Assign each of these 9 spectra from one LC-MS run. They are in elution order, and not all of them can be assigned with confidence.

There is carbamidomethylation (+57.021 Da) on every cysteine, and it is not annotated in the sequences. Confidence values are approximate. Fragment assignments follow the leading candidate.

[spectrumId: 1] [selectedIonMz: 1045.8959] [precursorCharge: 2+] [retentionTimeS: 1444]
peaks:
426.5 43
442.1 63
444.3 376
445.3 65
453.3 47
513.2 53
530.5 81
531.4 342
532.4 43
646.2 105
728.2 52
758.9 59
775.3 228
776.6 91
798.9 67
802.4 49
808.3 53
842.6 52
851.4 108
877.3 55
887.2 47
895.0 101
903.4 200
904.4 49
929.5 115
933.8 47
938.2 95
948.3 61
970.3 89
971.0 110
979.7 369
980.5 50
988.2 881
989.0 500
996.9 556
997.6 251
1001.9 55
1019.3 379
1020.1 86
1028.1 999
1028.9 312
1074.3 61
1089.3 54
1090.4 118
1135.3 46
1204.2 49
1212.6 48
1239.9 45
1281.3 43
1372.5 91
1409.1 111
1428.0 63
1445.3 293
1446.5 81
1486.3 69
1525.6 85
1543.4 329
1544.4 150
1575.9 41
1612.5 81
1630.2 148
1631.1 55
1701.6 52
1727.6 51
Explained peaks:
  444.3 y4
  531.4 y5 +S
  646.2 y6 +D
  775.3 y7 +E
  903.4 y8 +Q
  1089.3 y10 +GE
  1486.3 y13 +DS(+79.97)D
  1543.4 y14 +G
  1701.6 y16 +SA
  851.4 y16++
  895.0 y17++ +S
  938.2 y18++ +S
  887.2 b9
  1445.3 b14
  513.2 y5-H2O
  1525.6 y14-H2O
  758.9 y15-H3PO4++
  798.9 y15-H2O++
  802.4 y16-H3PO4++
  929.5 y18-H2O++
  1090.4 b12-H3PO4
  1727.6 b17-NH3
  996.9 precursor-H3PO4++
  445.3 y4 M+1
  532.4 y5 M+1
  1544.4 y14 M+1
Putative peptide: QSSSSAGDS(+79.97)DGEQEDSPATR, probability 90%; QSSSS(+79.97)AGDSDGEQEDSPATR, probability 5%
Positional isomers that this scan does not fully resolve.
Modifications: phosphorylation on S9; Molecular formula: C75H120N25O43P; Bond coverage: 12 of 19

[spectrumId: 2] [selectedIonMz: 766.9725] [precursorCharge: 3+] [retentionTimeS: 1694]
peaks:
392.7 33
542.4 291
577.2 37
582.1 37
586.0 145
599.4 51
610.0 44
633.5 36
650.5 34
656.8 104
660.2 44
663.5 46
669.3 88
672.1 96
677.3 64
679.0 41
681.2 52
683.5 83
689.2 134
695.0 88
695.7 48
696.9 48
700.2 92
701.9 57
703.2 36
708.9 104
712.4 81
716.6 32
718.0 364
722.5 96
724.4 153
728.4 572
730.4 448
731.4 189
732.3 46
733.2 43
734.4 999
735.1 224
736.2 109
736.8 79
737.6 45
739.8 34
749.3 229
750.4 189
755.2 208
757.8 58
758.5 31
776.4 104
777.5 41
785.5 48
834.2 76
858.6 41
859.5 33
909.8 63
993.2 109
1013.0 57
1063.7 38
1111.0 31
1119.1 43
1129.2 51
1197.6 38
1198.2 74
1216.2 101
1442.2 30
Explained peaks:
  633.5 y6
  730.4 y7 +P
  858.6 y8 +Q
  542.4 y10++ +PQ
  586.0 y11++ +S
  700.2 y13++ +TQ
  909.8 y16++ +DHS(+79.97)
  695.0 y18+++ +PS(+79.97)
  1129.2 b9
  1216.2 b10 +S
  735.1 y14-H3PO4++
  689.2 y18-H2O+++
  672.1 b12-H3PO4++
  776.4 b13-H2O++
  712.4 y7-H2O or b12-H2O++
  993.2 y18-H3PO4++ or y17++
  734.4 precursor-H3PO4+++
  731.4 y7 M+1
Putative peptide: SEPS(+79.97)DHS(+79.97)TQSPQQPSNGSLR, probability 25%; S(+79.97)EPSDHS(+79.97)TQSPQQPSNGSLR, probability 20%; SEPS(+79.97)DHST(+79.97)QSPQQPSNGSLR, probability 15%; S(+79.97)EPSDHSTQS(+79.97)PQQPSNGSLR, probability 10%; another sequence or form, probability 30%
Positional isomers that this scan does not fully resolve.

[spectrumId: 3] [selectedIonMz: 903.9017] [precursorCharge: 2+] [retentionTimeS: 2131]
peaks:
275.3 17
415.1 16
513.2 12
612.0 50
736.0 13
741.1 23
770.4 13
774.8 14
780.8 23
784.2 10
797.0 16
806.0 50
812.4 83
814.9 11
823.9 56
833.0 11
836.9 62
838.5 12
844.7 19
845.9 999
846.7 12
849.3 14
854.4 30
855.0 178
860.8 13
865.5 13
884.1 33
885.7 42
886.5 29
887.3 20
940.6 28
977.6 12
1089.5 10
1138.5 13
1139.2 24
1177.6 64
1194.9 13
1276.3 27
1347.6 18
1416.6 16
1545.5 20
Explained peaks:
  812.4 y7
  940.6 y8 +K
  741.1 y13-H3PO4++
  1177.6 b10-H2O
  855.0 precursor-H3PO4++
Putative peptide: EVQTS(+79.97)ELKAEVAS(+79.97)QK, probability 50%; EVQT(+79.97)SELKAEVAS(+79.97)QK, probability 30%; EVQT(+79.97)S(+79.97)ELKAEVASQK, probability 5%
Positional isomers that this scan does not fully resolve.

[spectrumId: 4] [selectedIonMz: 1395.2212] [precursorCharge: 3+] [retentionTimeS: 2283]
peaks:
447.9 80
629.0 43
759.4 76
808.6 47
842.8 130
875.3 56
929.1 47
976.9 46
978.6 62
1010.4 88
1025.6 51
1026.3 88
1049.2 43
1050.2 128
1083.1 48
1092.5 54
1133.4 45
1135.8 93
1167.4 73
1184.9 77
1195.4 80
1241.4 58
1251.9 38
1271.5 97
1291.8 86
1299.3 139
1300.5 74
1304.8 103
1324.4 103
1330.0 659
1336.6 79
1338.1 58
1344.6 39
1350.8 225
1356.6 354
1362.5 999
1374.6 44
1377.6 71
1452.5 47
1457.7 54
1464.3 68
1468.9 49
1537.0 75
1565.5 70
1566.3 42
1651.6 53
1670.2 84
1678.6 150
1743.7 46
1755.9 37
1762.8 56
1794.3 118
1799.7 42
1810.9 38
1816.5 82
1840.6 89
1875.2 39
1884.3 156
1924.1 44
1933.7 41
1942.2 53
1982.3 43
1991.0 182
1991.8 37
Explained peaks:
  875.3 y8
  1133.4 y10 +EE
  1184.9 y22++
  1743.7 y32++
  1794.3 y33++ +T
  1195.4 b10
  1991.0 b36++
  842.8 y15-H3PO4++
  929.1 y17-H3PO4++
  1135.8 y22-H3PO4++
  1452.5 b27-H2O++
  1884.3 b35-H3PO4++
  1942.2 b36-H3PO4++
  1678.6 y31-NH3++ or y31-H2O++
  1362.5 precursor-H3PO4+++
Putative peptide: FTGYQTIQQQSSSETEGEGGNTADAS(+79.97)S(+79.97)EEEGDRVEDGK, probability 30%; FTGYQTIQQQSSSETEGEGGNT(+79.97)ADAS(+79.97)SEEEGDRVEDGK, probability 10%; FTGYQTIQQQSSSETEGEGGNT(+79.97)ADASS(+79.97)EEEGDRVEDGK, probability 5%; FTGYQTIQQQS(+79.97)SSETEGEGGNTADAS(+79.97)SEEEGDRVEDGK, probability 5%; another sequence or form, probability 50%
Positional isomers that this scan does not fully resolve.

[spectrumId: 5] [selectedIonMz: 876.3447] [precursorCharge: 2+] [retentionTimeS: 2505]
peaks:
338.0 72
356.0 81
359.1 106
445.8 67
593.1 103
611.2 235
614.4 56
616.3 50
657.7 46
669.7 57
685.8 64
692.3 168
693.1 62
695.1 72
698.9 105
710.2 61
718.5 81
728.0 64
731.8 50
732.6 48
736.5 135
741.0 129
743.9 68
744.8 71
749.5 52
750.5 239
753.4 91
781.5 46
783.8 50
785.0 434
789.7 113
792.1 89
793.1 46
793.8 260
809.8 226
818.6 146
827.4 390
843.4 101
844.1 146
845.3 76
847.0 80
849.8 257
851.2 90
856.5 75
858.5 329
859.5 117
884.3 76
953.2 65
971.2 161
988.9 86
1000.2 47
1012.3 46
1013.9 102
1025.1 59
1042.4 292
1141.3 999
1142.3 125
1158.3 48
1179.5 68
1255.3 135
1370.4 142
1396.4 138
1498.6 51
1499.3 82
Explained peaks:
  611.2 y5
  710.2 y6 +V
  1396.4 y13
  698.9 y13++
  356.0 b3 +SS(+79.97)T
  884.3 b8
  971.2 b9 +S
  1042.4 b10 +A
  1141.3 b11 +V
  1255.3 b12 +N
  1370.4 b13 +D
  1499.3 b14 +E
  793.8 b15++ +S
  593.1 y5-H2O
  692.3 y6-H2O
  851.2 y8-NH3
  783.8 y15-H3PO4++
  338.0 b3-H2O
  953.2 b9-H2O
  1025.1 b10-NH3
  744.8 b15-H3PO4++
  827.4 precursor-H3PO4++
  1142.3 b11 M+1
Putative peptide: SS(+79.97)TPKGDMSAVNDESF, probability 40%; SST(+79.97)PKGDMSAVNDESF, probability 40%; S(+79.97)STPKGDMSAVNDESF, probability 15%
Positional isomers that this scan does not fully resolve.

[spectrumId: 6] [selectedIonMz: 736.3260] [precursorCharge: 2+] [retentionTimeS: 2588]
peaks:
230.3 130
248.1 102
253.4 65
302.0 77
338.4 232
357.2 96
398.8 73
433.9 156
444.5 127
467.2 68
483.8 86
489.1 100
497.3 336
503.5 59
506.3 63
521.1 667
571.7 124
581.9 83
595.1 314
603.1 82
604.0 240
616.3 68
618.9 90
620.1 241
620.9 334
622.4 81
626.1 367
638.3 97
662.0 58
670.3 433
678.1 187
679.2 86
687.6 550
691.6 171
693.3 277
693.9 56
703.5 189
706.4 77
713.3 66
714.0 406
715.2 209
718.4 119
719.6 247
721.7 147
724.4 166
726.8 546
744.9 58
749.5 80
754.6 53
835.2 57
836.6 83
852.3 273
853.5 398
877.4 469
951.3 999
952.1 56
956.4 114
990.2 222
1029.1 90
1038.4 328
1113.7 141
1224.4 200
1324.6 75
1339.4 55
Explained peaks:
  248.1 y2 +DN
  433.9 y3 +W
  521.1 y4 +S
  620.1 y5 +V
  877.4 y7 +EQ
  990.2 y8 +I
  595.1 b5
  724.4 b6 +E
  852.3 b7 +Q
  951.3 b8 +V
  1038.4 b9 +S
  1224.4 b10 +W
  1339.4 b11 +D
  670.3 b11++
  603.1 y5-NH3
  497.3 b5-H3PO4
  626.1 b6-H3PO4
  706.4 b6-H2O
  835.2 b7-NH3
  853.5 b8-H3PO4
  687.6 precursor-H3PO4++
  952.1 b8 M+1
Putative peptide: SKS(+79.97)VIEQVSWDN, probability 60%; S(+79.97)KSVIEQVSWDN, probability 35%
Positional isomers that this scan does not fully resolve.

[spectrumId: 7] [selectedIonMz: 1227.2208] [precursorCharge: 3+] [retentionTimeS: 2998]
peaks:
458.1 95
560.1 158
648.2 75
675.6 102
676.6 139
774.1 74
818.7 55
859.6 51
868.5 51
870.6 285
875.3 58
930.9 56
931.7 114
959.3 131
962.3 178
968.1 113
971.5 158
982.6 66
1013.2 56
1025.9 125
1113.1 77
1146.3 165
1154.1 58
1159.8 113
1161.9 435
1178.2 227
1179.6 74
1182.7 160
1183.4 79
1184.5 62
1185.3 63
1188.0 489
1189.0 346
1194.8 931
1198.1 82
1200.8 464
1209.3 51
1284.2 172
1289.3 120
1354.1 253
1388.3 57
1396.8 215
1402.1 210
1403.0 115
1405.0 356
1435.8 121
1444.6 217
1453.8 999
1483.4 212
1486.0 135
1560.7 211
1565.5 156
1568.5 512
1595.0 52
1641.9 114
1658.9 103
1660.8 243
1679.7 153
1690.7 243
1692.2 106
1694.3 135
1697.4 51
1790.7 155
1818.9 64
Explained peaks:
  1453.8 y26++
  1560.7 y28++ +NV
  1690.7 y30++ +FN
  1790.7 y32++ +AE
  875.3 b8
  1658.9 b15
  1200.8 b21++
  1284.2 b22++ +S(+79.97)
  1182.7 y12-H3PO4
  868.5 y16-H2O++
  1354.1 y25-H3PO4++
  1405.0 y26-H3PO4++
  1444.6 y26-H2O++
  1568.5 y29-H3PO4++
  1161.9 y32-H3PO4+++
  1641.9 y30-H3PO4++ or b15-NH3
  1194.8 precursor-H3PO4+++
Putative peptide: VAEFNNVTPLSEEEVTS(+79.97)VKDMS(+79.97)PSAETEAPLAK, probability 15%; VAEFNNVTPLSEEEVTSVKDMS(+79.97)PSAET(+79.97)EAPLAK, probability 10%; VAEFNNVTPLS(+79.97)EEEVTS(+79.97)VKDMSPSAETEAPLAK, probability 10%; VAEFNNVTPLS(+79.97)EEEVTSVKDMS(+79.97)PSAETEAPLAK, probability 10%; another sequence or form, probability 55%
Positional isomers that this scan does not fully resolve.

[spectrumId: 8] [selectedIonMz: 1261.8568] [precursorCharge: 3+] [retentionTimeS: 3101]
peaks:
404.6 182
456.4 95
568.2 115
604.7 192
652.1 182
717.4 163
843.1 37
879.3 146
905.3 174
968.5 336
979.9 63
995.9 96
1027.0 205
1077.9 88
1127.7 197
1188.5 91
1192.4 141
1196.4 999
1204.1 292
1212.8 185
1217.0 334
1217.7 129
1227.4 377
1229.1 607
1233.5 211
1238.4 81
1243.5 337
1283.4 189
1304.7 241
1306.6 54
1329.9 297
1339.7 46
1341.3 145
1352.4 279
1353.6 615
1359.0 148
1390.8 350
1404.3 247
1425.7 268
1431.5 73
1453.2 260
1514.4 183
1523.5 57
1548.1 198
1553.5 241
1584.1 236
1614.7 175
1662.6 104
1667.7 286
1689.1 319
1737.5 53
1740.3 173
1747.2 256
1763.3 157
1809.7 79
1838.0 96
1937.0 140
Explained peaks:
  404.6 y4
  604.7 y6 +SL
  1077.9 y11
  1689.1 y16
  1453.2 y27++
  879.3 b9
  717.4 b7-H2O
  1238.4 b23-H2O++
  1431.5 b27-H2O++
  1747.2 y33-H2O++ or b33++
  1229.1 precursor-H3PO4+++
Putative peptide: SADECDGGSTPRPPEDS(+79.97)LSGDS(+79.97)DVDTASTISLLSGK, probability 15%; SADECDGGSTPRPPEDSLS(+79.97)GDS(+79.97)DVDTASTISLLSGK, probability 15%; SADECDGGSTPRPPEDS(+79.97)LS(+79.97)GDSDVDTASTISLLSGK, probability 10%; SADECDGGST(+79.97)PRPPEDSLSGDS(+79.97)DVDTASTISLLSGK, probability 10%; another sequence or form, probability 50%
Positional isomers that this scan does not fully resolve.

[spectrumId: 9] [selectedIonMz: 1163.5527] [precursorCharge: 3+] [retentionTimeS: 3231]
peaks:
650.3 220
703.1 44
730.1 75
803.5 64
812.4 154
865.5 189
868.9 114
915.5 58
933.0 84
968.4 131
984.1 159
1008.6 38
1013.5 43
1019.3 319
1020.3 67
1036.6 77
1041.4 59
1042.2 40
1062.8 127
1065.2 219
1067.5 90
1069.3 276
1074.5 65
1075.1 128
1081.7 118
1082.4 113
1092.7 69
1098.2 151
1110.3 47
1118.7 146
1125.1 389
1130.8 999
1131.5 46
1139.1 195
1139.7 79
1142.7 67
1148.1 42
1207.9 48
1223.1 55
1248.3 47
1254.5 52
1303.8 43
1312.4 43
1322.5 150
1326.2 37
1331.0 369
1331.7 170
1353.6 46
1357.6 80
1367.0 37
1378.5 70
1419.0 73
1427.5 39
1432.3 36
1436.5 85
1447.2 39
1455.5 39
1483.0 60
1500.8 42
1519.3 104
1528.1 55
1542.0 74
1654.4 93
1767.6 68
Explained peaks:
  650.3 y5
  865.5 y7 +SQ
  868.9 y15++
  933.0 y16++ +Q
  1082.4 y19++ +NIA
  1139.1 y20++ +N
  1331.0 y24++
  1436.5 y26++ +PL
  1125.1 b10
  1062.8 b20++
  1519.3 y28-H3PO4++
  1455.5 b14-H3PO4
  968.4 y17++ or b18-H2O++
  1322.5 y24-H2O++ or y24-NH3++
  1130.8 precursor-H3PO4+++
Putative peptide: SVS(+79.97)PS(+79.97)PLPLSSNNIAQISNGQQLMSQPQLHR, probability 45%; S(+79.97)VS(+79.97)PSPLPLSSNNIAQISNGQQLMSQPQLHR, probability 25%; S(+79.97)VSPS(+79.97)PLPLSSNNIAQISNGQQLMSQPQLHR, probability 15%; another sequence or form, probability 15%
Positional isomers that this scan does not fully resolve.

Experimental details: The specimen is from Mus musculus. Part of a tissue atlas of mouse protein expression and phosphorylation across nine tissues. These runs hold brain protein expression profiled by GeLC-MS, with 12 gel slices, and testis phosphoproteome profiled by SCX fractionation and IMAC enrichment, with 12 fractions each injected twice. Recorded for this sample: run type: fraction series; material: testis; extract: phosphopeptides, SCX-IMAC enrichment; fraction: 4. Digest: trypsin. Acquisition: CID on LTQ Orbitrap. Fragments were measured at unit resolution, so match them within 0.5 m/z.